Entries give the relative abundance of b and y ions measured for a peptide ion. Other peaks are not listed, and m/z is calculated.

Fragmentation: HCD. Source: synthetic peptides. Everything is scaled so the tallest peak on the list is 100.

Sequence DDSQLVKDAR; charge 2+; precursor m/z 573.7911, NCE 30
175.119=5 = y1
231.061=16 = b2
246.156=100 = y2
318.093=5 = b3
351.219=3 = y6 2+
361.183=13 = y3
415.248=6 = y7 2+
446.152=16 = b4
458.764=48 = y8 2+
489.278=27 = y4
516.278=15 = y9 2+
559.236=16 = b5
588.346=40 = y5
658.304=5 = b6
701.430=31 = y6
786.399=5 = b7
829.489=6 = y7
901.426=42 = b8
916.521=5 = y8
972.463=2 = b9

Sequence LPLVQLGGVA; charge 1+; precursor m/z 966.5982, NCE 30
211.144=42 = b2
324.228=46 = b3
416.250=7 = y5
423.297=38 = b4
544.309=14 = y6
551.355=100 = b5
643.377=5 = y7
664.439=38 = b6
721.461=10 = b7
778.482=23 = b8
853.514=8 = y9
877.551=24 = b9

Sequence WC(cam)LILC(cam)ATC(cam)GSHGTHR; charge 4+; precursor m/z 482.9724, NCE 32
175.119=47 = y1
207.116=6 = y3 2+
304.157=16 = y5 2+
304.468=3 = y8 3+
312.178=15 = y2
338.151=7 = y9 3+
347.117=62 = b2
347.673=3 = y6 2+
376.183=28 = y7 2+
413.226=10 = y3
415.173=14 = y11 3+
456.199=77 = y8 2+
460.201=100 = b3
470.247=52 = y4
506.723=98 = y9 2+
528.257=14 = y14 3+
542.241=93 = y10 2+
573.285=67 = b4
607.306=30 = y5
622.256=59 = y11 2+
678.798=8 = y12 2+
686.369=17 = b5
694.338=14 = y6
751.359=57 = y7
911.390=21 = y8
1012.438=14 = y9

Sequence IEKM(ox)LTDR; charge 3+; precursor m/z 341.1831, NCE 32
175.119=100 = y1
290.146=24 = y2
390.208=11 = y6 2+
391.194=79 = y3
504.278=84 = y4
651.313=40 = y5

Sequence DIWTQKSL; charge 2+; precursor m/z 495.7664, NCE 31
132.102=63 = y1
219.134=21 = y2
229.118=47 = b2
347.229=84 = y3
381.711=16 = y6 2+
415.198=11 = b3
475.287=42 = y4
576.335=89 = y5
762.414=100 = y6

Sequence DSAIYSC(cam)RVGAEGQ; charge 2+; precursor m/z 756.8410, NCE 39
147.076=40 = y1
203.066=25 = b2
204.098=29 = y2
274.103=58 = b3
333.140=4 = y3
387.187=12 = b4
404.178=8 = y4
461.199=4 = y5
560.267=4 = y6
699.328=6 = y13 2+
716.369=10 = y7
876.399=23 = y8
953.415=15 = b8
963.431=77 = y9
1126.495=100 = y10
1180.542=2 = b11
1239.579=12 = y11
1309.584=2 = b12
1310.616=2 = y12